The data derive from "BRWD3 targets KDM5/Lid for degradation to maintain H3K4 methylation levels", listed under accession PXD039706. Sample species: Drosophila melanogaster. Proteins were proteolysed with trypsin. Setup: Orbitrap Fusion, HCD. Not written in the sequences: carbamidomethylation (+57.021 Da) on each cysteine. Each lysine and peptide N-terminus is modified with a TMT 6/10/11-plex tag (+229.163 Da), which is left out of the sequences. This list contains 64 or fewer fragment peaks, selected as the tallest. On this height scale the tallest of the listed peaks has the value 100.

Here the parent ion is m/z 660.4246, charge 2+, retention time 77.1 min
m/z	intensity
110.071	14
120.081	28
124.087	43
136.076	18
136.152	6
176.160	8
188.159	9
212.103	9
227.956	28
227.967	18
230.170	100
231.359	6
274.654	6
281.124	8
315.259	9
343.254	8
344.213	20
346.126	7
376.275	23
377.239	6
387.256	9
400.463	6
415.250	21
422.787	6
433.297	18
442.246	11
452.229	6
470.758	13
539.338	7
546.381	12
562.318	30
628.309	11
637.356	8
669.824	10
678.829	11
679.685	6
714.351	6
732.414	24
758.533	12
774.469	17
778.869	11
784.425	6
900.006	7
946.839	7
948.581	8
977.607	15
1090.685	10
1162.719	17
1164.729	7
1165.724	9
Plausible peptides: {"NAFVLLGK": "99%"}
Mods: only the fixed ones
Calculated monoisotopic mass: 1318.8379 Da
Backbone bonds with an ion: 6 of 7
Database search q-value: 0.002
Protein: Uncharacterized protein DmX (Rbcn-3A, Q24593)
Observed mass: 1318.835 Da
Assigned peaks:
376.275: y1
433.297: y2
546.381: y3
758.533: y5
344.213: b1
415.250: b2
562.318: b3
774.469: b5
387.256: a2
120.081: Imm-F
230.170: intact tag